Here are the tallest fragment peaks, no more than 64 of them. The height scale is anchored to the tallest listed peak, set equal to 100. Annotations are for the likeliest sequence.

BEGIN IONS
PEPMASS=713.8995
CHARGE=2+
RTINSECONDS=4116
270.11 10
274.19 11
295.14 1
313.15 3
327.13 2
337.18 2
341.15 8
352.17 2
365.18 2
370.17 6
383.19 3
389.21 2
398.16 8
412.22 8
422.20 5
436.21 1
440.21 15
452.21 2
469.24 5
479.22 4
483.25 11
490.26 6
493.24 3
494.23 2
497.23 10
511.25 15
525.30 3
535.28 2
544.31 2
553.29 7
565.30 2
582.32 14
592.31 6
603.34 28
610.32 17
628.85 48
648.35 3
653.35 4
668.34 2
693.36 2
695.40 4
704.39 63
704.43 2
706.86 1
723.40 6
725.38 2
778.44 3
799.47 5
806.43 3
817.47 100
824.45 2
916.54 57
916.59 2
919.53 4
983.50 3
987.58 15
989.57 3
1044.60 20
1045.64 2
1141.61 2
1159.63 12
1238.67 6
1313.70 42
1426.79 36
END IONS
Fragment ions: 274.19 is y2, 389.21 is y3, 490.26 is y4, 603.34 is y5, 704.39 is y6, 817.47 is y7, 916.54 is y8, 987.58 is y9, 1044.60 is y10, 1159.63 is y11, 628.85 is y12^2, 1313.70 is y13, 383.19 is b4, 440.21 is b5, 511.25 is b6, 610.32 is b7, 723.40 is b8, 824.45 is b9, 799.47 is y7-18, 1141.61 is y11-18, 1238.67 is y12-18, 648.35 is y13-18^2, 365.18 is b4-18, 422.20 is b5-18, 493.24 is b6-18, 592.31 is b7-18, 806.43 is b9-18, 919.53 is b10-18, 412.22 is a5, 483.25 is a6, 582.32 is a7, 695.40 is a8, 1426.79 is prec, 270.11 is int. GPD, 327.13 is int. GPDG, 341.15 is int. PDGA, 553.29 is int. PDGAVL
Sequence: LGPDGAVLTITDVR
Confidence in the match: near certain
Modifications: none
Matched intensity: 88%
Bonds covered: 12 of 13

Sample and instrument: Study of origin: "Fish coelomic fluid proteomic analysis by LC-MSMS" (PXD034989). The protease here was trypsin. Analysis was carried out on timsTOF Pro.